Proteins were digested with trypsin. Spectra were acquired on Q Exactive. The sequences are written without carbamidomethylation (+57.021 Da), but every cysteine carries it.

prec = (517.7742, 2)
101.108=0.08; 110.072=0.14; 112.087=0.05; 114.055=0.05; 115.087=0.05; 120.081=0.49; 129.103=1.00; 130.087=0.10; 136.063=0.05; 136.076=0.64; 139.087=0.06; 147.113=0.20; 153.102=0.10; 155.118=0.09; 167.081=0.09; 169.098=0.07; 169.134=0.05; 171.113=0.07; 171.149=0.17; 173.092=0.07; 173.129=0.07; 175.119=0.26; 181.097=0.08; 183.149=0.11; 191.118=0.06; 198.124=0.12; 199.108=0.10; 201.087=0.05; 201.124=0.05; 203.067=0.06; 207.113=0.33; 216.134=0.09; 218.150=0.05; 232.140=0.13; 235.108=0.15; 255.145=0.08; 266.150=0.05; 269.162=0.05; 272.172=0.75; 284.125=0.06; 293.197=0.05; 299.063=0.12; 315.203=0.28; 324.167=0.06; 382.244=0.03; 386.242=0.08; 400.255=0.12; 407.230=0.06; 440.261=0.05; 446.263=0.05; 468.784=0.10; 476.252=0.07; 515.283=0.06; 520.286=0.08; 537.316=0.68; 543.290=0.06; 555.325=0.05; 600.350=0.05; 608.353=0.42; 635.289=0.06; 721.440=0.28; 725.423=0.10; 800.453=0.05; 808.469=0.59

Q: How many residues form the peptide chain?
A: Peptide length = 9 residues.

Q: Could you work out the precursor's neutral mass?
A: 1033.534 Da, obtained as 2 × (m/z − 1.00728).

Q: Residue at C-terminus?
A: Arginine, written R.

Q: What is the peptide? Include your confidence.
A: KSIAPVS(+79.97)PR (prob. 0.99)

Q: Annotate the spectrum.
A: 175.119 (y1+), 272.172 (y2+), 635.289 (y5+), 216.134 (b2+), 400.255 (b4+), 255.145 (y2-NH3+), 440.261 (y4-H3PO4+), 537.316 (y5-H3PO4+), 269.162 (y5-H3PO4++), 608.353 (y6-H3PO4+), 721.440 (y7-H3PO4+), 808.469 (y8-H3PO4+), 198.124 (b2-H2O+), 199.108 (b2-NH3+), 382.244 (b4-H2O+), 101.108 (a1+), 468.784 (precursor-H3PO4++), 112.087 (Imm-R-NH3)

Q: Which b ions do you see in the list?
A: b2 and b4.